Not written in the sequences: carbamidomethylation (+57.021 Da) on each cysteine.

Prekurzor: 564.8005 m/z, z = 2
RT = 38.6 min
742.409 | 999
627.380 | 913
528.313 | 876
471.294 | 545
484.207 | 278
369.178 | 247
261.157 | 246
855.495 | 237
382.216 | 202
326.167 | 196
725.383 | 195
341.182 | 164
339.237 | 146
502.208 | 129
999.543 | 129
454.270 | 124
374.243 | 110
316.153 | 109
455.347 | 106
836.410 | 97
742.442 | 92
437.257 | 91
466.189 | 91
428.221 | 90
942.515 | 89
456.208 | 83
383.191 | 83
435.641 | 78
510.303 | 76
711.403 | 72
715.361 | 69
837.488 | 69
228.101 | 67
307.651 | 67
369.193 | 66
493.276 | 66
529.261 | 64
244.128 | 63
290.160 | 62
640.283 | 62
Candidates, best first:
#1 EGSLDVGPLNK (secure)
Elemental formula: C48H81N13O18; Calculated monoisotopic mass: 1127.5823 Da; Precursor mass error: +3.7 ppm; Share of listed intensity explained: 70%
Marked peaks: 261.157 is y2 +NK, 374.243 is y3 +L, 471.294 is y4 +P, 528.313 is y5 +G, 627.380 is y6 +V, 742.409 is y7 +D, 855.495 is y8 +L, 942.515 is y9 +S, 999.543 is y10 +G, 502.208 is b5, 244.128 is y2-NH3, 454.270 is y4-NH3, 725.383 is y7-NH3, 837.488 is y8-H2O, 369.178 is b4-H2O, 484.207 is b5-H2O, 640.283 is b7-H2O

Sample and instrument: Digest: trypsin. The data come from timsTOF Pro.